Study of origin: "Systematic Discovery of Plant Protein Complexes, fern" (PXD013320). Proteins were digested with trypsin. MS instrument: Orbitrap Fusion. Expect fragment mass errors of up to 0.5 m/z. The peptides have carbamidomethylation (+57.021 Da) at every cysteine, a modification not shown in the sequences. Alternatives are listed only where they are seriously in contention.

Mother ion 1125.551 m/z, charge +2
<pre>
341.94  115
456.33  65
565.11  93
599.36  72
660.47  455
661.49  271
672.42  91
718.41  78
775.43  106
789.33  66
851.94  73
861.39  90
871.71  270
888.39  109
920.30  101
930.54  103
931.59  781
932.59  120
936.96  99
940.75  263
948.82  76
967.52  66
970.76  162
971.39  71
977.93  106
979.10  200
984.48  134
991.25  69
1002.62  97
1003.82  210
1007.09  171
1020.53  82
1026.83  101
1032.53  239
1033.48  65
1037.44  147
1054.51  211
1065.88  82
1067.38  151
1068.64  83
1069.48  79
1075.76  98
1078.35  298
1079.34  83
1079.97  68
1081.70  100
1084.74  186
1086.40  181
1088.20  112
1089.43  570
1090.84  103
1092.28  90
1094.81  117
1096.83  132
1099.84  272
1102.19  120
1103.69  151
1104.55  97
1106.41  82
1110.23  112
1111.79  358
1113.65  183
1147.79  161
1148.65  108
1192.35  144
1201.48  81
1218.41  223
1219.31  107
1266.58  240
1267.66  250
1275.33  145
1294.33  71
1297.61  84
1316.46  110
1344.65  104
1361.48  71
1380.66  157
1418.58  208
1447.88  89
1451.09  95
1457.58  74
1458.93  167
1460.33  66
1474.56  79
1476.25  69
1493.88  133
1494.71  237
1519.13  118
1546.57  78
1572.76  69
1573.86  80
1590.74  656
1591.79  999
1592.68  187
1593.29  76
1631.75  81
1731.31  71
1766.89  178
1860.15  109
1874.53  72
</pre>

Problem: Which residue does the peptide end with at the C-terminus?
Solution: Lysine (K).

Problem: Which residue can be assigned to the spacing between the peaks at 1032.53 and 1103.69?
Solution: Spacing 71.16 -> alanine (A), residue mass 71.04.

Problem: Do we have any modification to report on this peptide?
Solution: Modifications to report: none.

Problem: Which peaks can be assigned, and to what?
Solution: 660.47 -> y6 | 775.43 -> y7 | 888.39 -> y8 | 1032.53 -> y10 | 1103.69 -> y11 | 1266.58 -> y12 | 1493.88 -> y14 | 936.96 -> y17++ | 984.48 -> b8 | 1218.41 -> b10 | 1590.74 -> b14 | 967.52 -> b8-NH3 | 1201.48 -> b10-NH3 | 1344.65 -> b12-H2O | 1457.58 -> b13-H2O | 1572.76 -> b14-H2O | 1573.86 -> b14-NH3 | 1033.48 -> y10 M+1 | 1104.55 -> y11 M+1 | 1219.31 -> b10 M+1

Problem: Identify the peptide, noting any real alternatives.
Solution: TFEELHNLYAGSLDPSLSEK (near certain)

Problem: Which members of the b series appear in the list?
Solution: b8, b10 and b14.

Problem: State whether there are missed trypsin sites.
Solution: No missed cleavages.